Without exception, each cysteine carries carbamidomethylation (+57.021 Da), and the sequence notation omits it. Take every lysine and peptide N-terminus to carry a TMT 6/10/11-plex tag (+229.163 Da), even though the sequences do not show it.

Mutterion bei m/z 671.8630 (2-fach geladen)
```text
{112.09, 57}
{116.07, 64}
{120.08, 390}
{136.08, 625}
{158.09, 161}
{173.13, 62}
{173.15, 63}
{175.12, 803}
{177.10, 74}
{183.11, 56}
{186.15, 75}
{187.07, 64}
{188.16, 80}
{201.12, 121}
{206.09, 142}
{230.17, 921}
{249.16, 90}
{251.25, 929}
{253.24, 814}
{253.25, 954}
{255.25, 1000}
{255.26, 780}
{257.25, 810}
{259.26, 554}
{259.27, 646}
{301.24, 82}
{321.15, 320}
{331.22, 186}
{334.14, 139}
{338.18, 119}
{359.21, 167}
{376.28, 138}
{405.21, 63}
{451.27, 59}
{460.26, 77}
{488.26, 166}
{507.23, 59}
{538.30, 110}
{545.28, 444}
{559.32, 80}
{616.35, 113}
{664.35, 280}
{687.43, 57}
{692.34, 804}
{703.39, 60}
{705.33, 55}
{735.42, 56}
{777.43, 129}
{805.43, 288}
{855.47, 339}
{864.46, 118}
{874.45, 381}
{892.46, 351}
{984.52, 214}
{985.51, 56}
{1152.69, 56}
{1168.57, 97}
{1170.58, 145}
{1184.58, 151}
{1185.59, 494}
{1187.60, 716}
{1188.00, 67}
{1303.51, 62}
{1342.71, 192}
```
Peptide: EEGFLSLYR
Certainty: 0.99
Calculated mass: 1341.7132 Da
Precursor mass error: -1.3 ppm
Backbone bonds with an ion: 8 of 8
Source protein: Solute carrier family 25 (Mitochondrial carnitine/acylcarnitine transporter), member 20/29 (MGAL_10B029202, A0A8B6DIR2)
Protein's organism: Mytilus galloprovincialis
Measured neutral mass: 1341.711 Da
Stretches of unproven order: none
Ions assigned:
230.17,tag ion
692.34,b_4
175.12,y_1
136.08,imm. Y
545.28,b_3
120.08,imm. F
874.45,b_6-18
892.46,b_6
855.47,y_7
321.15,y_2-17
805.43,b_5
664.35,a_4
984.52,y_8
1342.71,precursor
331.22,a_1
359.21,b_1
488.26,b_2
158.09,y_1-17
334.14,internal-EGF
777.43,a_5
338.18,y_2
864.46,a_6
538.30,y_4
460.26,a_2
405.21,internal-GFLS
451.27,y_3
112.09,imm. R-17

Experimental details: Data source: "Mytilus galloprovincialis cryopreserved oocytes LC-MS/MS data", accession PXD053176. Sample source (organism): Mytilus galloprovincialis. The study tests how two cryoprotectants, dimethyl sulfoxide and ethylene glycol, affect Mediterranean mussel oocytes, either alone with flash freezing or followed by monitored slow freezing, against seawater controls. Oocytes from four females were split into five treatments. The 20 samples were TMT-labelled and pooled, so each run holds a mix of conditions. Sample conditions: material: oocytes; multiplexed conditions: seawater control, DMSO 1.5 M, ethylene glycol 1.5 M, each cryoprotectant with flash freezing or monitored slow freezing; fraction: 3. Digestion of the proteins employed trypsin. The spectra were recorded on LTQ Orbitrap Elite.